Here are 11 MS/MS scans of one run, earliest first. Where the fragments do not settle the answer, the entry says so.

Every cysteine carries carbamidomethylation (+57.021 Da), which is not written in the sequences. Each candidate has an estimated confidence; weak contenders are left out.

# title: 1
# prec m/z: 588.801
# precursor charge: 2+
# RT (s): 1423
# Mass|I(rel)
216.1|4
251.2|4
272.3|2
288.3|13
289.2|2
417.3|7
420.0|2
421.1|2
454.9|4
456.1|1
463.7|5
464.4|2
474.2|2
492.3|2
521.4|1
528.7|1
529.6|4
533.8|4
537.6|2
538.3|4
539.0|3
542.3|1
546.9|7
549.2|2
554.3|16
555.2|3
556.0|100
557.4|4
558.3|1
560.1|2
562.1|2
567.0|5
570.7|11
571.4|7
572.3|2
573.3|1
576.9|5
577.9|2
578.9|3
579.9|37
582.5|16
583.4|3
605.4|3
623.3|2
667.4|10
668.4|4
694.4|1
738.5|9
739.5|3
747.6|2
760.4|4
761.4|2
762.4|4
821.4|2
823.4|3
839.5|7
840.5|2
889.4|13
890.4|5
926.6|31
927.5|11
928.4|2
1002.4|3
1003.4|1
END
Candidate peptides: {"TM(ox)STALHELR at M+2": 0.99}
Modifications: oxidation on M2; Matched intensity: 28%; Protein: SLIT-ROBO Rho GTPase-activating protein 3 (Srgap3, Q812A2); Stretches of unproven order: T1-M2, L9-R10
Interpreted peaks: 926.6 is y(8), 554.3 is y(4), 288.3 is y(2), 927.5 is y(8) iso1, 667.4 is y(5), 738.5 is y(6), 839.5 is y(7), 417.3 is y(3), 668.4 is y(5) iso1, 555.2 is y(4) iso1, 739.5 is y(6) iso1, 578.9 is p-H2O^2+, 840.5 is y(7) iso1, 821.4 is y(7)-H2O

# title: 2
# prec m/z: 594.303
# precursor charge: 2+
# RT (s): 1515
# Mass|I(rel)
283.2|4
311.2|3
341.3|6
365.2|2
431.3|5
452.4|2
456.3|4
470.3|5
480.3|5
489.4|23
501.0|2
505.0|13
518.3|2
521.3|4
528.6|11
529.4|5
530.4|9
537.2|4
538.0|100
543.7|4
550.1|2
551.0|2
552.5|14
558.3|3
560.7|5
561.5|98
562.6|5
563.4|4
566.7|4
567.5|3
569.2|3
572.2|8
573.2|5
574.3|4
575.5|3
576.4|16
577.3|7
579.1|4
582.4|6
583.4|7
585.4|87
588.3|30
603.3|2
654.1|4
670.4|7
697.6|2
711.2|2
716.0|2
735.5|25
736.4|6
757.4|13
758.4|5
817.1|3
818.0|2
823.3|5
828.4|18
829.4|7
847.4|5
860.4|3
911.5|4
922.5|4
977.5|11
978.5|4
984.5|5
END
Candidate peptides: {"LPM(ox)ASSLEHGK at M+2": 0.95}
Modifications: oxidation on M3; Matched intensity: 10%; Protein: Spectrin beta chain (Sptbn2, Q68FG2); Stretches of unproven order: L1-M3, H9-K11
Interpreted peaks: 828.4 is y(8), 757.4 is y(7), 829.4 is y(8) iso1, 583.4 is y(5), 670.4 is y(6), 341.3 is y(3), 758.4 is y(7) iso1, 470.3 is y(4), 603.3 is b(6)

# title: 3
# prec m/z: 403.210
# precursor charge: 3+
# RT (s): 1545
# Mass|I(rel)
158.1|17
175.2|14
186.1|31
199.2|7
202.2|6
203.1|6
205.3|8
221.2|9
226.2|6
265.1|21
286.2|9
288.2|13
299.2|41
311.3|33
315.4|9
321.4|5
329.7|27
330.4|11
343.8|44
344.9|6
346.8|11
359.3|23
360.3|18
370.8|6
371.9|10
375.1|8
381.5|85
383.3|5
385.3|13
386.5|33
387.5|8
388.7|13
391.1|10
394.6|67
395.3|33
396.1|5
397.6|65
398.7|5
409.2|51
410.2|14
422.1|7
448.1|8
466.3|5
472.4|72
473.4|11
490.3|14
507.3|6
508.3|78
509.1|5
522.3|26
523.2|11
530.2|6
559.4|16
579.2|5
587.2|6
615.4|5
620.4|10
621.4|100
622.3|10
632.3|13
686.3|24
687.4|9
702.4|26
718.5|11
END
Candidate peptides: {"M(ox)DPQPVLPHR at M+2": 0.99}
Modifications: oxidation on M1; Matched intensity: 29%; Protein: Roundabout homolog 2 (Robo2, Q7TPD3); Stretches of unproven order: M1-D2, P3-Q4, P8-H9
Interpreted peaks: 621.4 is y(5), 472.4 is y(8)^2+, 409.2 is y(3), 311.3 is y(5)^2+, 522.3 is y(4), 158.1 is y(1)-NH3, 175.2 is y(1), 410.2 is y(3) iso1, 523.2 is y(4) iso1, 718.5 is y(6), 622.3 is y(5) iso1, 205.3 is y(3)^2+, 507.3 is b(9)-H2O^2+

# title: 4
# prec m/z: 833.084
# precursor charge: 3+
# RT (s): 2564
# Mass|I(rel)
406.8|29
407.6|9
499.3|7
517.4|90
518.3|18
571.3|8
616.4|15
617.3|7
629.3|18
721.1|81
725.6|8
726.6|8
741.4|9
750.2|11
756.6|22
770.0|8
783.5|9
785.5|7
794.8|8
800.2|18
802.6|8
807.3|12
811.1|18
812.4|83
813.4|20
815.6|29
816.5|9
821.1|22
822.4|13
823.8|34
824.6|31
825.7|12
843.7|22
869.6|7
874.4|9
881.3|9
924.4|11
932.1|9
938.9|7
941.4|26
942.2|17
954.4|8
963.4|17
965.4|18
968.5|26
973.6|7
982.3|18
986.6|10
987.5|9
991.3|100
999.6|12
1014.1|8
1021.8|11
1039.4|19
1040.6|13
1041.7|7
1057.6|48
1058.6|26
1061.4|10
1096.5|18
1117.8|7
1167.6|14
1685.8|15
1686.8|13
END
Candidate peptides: {"VVN(deam)AAIATASSAPGESEEPVVPSASR": 0.65, "something unlisted": 0.35}
Interpreted peaks: 991.3 is b(21)^2+, 517.4 is y(5), 812.4 is y(8) or b(9), 721.1 is y(14)^2+, 406.8 is y(8)^2+ or b(9)^2+, 941.4 is y(9), 968.5 is b(11)-H2O, 843.7 is y(17)^2+ or b(18)^2+, 756.6 is y(15)^2+, 1039.4 is b(22)^2+ or b(12)-H2O, 518.3 is y(5) iso1, 800.2 is y(16)^2+, 965.4 is y(20)^2+, 616.4 is y(6), 1685.8 is y(17) or b(18), 1021.8 is y(21)^2+, 924.4 is y(9)-NH3, 986.6 is b(11), 741.4 is b(8), 770.0 is b(17)-H2O^2+, 617.3 is y(6) iso1, 499.3 is y(5)-H2O

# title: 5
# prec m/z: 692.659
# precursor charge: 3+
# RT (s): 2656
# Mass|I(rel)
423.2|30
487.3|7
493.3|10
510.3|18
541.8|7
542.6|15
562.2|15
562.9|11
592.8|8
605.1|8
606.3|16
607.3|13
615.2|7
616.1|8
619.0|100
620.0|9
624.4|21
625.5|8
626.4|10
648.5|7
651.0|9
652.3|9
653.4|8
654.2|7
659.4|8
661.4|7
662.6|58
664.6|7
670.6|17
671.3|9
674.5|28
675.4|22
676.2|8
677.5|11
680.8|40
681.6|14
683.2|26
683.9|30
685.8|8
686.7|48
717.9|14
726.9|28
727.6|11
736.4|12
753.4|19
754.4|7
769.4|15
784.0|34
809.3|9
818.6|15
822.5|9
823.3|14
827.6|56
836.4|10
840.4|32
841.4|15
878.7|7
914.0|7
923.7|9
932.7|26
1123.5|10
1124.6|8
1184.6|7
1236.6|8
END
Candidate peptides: {"FERPTYEAELSENSPIGH": 0.99}
Modifications: none; Matched intensity: 57%; Protein: Protocadherin 1 (Pcdh1, F7BJK1); Stretches of unproven order: F1-A8, P15-I16, G17-H18
Interpreted peaks: 619.0 is b(10)^2+, 662.6 is b(11)^2+, 827.6 is b(14)^2+, 686.7 is p-H2O^3+, 784.0 is b(13)^2+, 840.4 is y(8), 423.2 is y(4), 726.9 is b(12)^2+, 932.7 is b(16)^2+, 624.4 is y(6), 753.4 is y(7), 510.3 is y(5), 606.3 is y(6)-H2O, 562.2 is b(9)^2+, 818.6 is b(14)-H2O^2+, 841.4 is y(8) iso1, 717.9 is b(12)-H2O^2+, 736.4 is y(7)-NH3, 1123.5 is b(9), 822.5 is y(15)^2+ or y(8)-H2O, 923.7 is b(16)-H2O^2+ or b(7), 625.5 is y(6) iso1, 1124.6 is b(9) iso1, 1236.6 is b(10), 541.8 is y(10)^2+, 754.4 is y(7) iso1

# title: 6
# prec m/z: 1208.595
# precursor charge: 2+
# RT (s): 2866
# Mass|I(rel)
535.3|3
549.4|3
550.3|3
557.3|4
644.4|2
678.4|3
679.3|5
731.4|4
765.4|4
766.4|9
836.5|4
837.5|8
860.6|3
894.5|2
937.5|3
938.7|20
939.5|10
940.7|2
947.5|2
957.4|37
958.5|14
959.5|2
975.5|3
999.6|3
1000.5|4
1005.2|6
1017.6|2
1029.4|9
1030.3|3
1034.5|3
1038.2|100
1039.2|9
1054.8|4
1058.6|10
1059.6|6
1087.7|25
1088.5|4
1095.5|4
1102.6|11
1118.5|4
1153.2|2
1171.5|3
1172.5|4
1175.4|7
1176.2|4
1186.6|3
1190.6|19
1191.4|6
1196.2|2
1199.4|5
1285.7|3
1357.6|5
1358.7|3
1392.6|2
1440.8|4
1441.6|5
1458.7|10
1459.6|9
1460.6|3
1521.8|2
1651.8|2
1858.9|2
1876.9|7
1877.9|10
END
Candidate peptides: {"LQVPTPEEM(ox)SNLTPESSPELAK at M+3": 0.85, "something unlisted": 0.15}
Modifications: oxidation on M9; Matched intensity: 19%; Protein: Serine/threonine-protein kinase BRSK2 (Brsk2, Q69Z98); Stretches of unproven order: L1-E7, M9-S10, P18-K22
Interpreted peaks: 957.4 is y(9), 958.5 is y(9) iso1, 1058.6 is y(10), 1059.6 is y(10) iso1, 557.3 is y(5), 765.4 is b(7), 731.4 is y(7), 1171.5 is y(11), 860.6 is y(8), 1285.7 is y(12), 894.5 is b(8), 644.4 is y(6)

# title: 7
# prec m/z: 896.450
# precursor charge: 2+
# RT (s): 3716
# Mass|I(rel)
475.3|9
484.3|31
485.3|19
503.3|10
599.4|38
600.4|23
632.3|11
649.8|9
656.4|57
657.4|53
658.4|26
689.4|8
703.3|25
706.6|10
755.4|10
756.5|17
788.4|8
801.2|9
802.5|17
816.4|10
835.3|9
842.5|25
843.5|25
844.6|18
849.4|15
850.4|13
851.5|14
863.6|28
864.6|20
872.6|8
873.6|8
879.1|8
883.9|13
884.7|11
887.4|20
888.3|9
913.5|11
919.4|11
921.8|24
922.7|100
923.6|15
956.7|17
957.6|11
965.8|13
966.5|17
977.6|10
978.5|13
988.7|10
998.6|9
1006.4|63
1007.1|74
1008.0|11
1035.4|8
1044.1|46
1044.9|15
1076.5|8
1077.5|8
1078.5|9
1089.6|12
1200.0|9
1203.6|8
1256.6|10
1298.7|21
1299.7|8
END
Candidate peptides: {"M(ox)AAPVDGSSGGWAARALR at M+3": 0.55, "something unlisted": 0.45}
Interpreted peaks: 843.5 is y(7), 844.6 is y(7) iso1, 1256.6 is b(14)-H2O, 1203.6 is b(13)

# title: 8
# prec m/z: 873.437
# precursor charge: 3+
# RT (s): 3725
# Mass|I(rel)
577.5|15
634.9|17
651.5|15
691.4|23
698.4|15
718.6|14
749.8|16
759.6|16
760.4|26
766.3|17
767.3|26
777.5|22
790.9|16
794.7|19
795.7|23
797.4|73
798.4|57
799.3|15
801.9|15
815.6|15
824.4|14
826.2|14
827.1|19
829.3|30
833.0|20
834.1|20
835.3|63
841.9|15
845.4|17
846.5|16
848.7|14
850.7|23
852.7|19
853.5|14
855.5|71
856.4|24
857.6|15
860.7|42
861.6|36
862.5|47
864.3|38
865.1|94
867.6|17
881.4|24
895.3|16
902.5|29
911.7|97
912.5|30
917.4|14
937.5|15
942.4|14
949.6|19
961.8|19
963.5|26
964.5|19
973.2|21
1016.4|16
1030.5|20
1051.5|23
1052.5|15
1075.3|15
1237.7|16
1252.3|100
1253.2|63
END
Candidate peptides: {"DGEPIDAVPLTELPAASSGPVQDSRP": 0.90}
Modifications: none; Matched intensity: 28%; Protein: Immunoglobulin superfamily member 21 (Igsf21, Q7TNR6); Stretches of unproven order: D1-A7, P9-E12, P14-A16, G19-P26
Interpreted peaks: 1252.3 is y(25)^2+ or b(25)^2+, 911.7 is y(18)^2+, 797.4 is b(8), 855.5 is y(8), 856.4 is y(8) iso1, 795.7 is b(16)^2+, 691.4 is y(14)^2+, 634.9 is y(13)^2+, 867.6 is p-H2O^3+, 1237.7 is b(12), 698.4 is b(7), 942.4 is y(9)

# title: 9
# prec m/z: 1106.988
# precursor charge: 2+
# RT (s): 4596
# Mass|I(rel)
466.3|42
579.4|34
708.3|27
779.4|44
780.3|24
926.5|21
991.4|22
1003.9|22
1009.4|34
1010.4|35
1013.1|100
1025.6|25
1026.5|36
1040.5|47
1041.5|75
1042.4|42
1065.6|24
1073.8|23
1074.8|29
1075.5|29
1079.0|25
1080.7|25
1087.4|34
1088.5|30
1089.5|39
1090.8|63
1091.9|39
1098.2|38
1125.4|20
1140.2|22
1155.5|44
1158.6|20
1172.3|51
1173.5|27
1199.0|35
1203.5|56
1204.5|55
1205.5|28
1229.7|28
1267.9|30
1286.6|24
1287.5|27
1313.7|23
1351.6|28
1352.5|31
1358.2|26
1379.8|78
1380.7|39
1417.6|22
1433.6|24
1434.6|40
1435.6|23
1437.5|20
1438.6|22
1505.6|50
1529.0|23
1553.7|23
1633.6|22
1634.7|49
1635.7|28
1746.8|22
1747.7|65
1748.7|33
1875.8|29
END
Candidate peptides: {"ETASGDVDSFYN(deam)FAEIQM(ox)GI at M+2": 0.35, "ETASGDVDSFYNFAEIQM(ox)GI at M+3": 0.30, "something unlisted": 0.35}
The 1 Da shift has two readings: isotope or deamidation.
Interpreted peaks for the leading candidate: 1747.7 is b(16), 1505.6 is b(14), 1634.7 is b(15), 1434.6 is b(13), 1009.4 is b(10), 1748.7 is b(16) iso1, 1875.8 is b(17), 1635.7 is b(15) iso1, 1287.5 is b(12), 1435.6 is b(13) iso1, 1417.6 is b(13)-NH3, 991.4 is b(10)-H2O

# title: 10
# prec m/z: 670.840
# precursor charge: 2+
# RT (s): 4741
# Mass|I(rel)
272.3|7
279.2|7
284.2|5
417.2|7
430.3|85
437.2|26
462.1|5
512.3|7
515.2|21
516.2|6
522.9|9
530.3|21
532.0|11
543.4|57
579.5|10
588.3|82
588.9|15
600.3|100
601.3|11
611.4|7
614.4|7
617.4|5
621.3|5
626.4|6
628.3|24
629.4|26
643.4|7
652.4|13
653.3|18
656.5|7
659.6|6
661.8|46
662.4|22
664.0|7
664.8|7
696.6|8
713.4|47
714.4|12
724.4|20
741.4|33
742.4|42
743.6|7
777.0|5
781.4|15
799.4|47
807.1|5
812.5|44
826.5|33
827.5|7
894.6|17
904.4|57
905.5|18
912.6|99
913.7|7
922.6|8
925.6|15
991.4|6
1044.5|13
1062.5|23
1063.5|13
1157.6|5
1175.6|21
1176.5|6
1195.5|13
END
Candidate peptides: {"EAQGEILYSALF": 0.99}
Modifications: none; Matched intensity: 42%; Protein: Succinate-semialdehyde dehydrogenase, mitochondrial (Aldh5a1, Q8BWF0); Stretches of unproven order: E1-E5
Interpreted peaks: 600.3 is y(5), 904.4 is b(8), 713.4 is y(6), 661.8 is p-H2O^2+, 741.4 is b(7), 826.5 is y(7), 437.2 is y(4), 628.3 is b(6), 1062.5 is b(10), 515.2 is b(5), 1175.6 is b(11), 724.4 is b(7)-NH3, 905.5 is b(8) iso1, 1063.5 is b(10) iso1, 1044.5 is b(10)-H2O, 714.4 is y(6) iso1, 601.3 is y(5) iso1, 611.4 is b(6)-NH3, 279.2 is y(2), 827.5 is y(7) iso1, 991.4 is b(9), 1176.5 is b(11) iso1, 516.2 is b(5) iso1, 1157.6 is b(11)-H2O

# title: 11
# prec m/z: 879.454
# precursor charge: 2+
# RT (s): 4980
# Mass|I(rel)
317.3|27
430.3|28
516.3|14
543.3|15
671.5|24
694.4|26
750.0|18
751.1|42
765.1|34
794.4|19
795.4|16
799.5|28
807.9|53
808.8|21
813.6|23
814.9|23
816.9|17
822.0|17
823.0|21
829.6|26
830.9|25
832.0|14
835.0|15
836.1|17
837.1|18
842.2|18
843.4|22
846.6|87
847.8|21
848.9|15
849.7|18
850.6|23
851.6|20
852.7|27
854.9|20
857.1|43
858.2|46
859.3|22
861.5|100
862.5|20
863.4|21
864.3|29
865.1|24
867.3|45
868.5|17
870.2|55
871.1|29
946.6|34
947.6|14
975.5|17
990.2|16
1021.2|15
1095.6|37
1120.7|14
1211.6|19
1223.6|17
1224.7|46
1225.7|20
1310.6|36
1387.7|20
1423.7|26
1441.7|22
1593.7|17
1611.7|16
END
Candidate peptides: {"EQLYEM(ox)FQQILGIK at M+2": 0.75, "something unlisted": 0.25}
Interpreted peaks: 946.6 is y(8), 430.3 is y(4), 799.5 is y(7), 317.3 is y(3), 671.5 is y(6), 750.0 is y(12)^2+, 543.3 is y(5), 516.3 is b(4)-H2O, 947.6 is y(8) iso1

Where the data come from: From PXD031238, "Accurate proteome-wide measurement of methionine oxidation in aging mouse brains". organism=Mus musculus. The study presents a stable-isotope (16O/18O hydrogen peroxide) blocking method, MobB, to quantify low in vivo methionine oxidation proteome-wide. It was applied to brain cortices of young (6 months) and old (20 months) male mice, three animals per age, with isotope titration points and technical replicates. Experimental condition: strain: C57BL/6; material: brain cortex. The digest was prepared with trypsin. Note that the data were acquired on Orbitrap Fusion Lumos with CID fragmentation. The fragment scans are low resolution (about ±0.5 m/z).